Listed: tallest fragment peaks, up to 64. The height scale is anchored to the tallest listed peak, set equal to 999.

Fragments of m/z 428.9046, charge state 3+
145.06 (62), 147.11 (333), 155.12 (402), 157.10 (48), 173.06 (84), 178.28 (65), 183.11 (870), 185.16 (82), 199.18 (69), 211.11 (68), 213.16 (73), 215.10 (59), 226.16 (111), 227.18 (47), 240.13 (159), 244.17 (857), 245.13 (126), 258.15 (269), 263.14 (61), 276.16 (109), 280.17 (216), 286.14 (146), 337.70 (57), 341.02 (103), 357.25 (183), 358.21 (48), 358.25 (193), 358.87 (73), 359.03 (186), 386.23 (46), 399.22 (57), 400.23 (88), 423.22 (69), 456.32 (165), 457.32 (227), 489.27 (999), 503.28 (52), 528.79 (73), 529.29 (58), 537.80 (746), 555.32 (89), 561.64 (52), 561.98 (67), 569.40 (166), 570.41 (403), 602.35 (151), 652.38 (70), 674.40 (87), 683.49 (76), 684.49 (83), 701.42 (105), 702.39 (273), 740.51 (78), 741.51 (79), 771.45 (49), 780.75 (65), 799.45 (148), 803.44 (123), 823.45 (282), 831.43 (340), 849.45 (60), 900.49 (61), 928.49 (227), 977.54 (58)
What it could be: {"D[Dehydrated]LPGVRELFEK": "85%"}
Precursor error: +3.6 ppm; Matched intensity: 38%; Bond coverage: 5 of 10; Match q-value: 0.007; Neutral mass: 1283.692 Da
Assigned peaks: 147.11 = y1, 183.11 = a2, 211.11 = b2, 258.15 = y2-18, 276.16 = y2, 280.17 = a3, 358.87 = y9^3, 423.22 = y3, 489.27 = y8^2, 528.79 = y9-18^2, 529.29 = y9-17^2, 537.80 = y9^2, 652.38 = internal PGVREL, 803.44 = y6-18, 977.54 = y8

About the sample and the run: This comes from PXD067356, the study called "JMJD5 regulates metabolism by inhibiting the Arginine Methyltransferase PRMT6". The study covers Homo sapiens and Mus musculus. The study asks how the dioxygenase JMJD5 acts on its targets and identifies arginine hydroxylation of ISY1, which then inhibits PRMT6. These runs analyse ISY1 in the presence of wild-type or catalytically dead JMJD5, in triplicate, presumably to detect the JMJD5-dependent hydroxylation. Digestion of the proteins employed trypsin. Spectra were recorded on Orbitrap Fusion Lumos using HCD fragmentation.